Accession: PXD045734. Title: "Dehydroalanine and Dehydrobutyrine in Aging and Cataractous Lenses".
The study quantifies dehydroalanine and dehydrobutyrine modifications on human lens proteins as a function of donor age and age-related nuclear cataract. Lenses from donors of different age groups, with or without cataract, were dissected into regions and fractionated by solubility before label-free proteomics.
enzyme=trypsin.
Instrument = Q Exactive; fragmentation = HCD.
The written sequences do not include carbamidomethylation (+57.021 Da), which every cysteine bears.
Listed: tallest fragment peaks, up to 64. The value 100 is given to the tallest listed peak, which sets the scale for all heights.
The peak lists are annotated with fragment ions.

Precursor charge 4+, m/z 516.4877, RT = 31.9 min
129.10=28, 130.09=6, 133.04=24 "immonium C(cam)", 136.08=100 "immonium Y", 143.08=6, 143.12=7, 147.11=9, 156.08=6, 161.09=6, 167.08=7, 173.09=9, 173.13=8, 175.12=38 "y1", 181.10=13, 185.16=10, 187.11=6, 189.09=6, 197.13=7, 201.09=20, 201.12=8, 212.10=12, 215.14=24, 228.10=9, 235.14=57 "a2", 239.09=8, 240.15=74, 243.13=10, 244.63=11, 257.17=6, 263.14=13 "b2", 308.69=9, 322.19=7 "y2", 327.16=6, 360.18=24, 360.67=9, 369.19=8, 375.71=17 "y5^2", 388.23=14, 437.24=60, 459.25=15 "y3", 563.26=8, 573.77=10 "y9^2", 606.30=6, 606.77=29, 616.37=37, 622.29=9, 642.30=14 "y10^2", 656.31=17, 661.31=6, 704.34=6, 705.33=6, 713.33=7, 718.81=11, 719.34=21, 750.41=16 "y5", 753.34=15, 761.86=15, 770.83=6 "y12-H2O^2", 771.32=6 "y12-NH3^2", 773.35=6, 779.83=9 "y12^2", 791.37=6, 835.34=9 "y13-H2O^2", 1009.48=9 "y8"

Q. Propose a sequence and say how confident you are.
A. {"YVLECDHHSGDYKHFR": "99%"}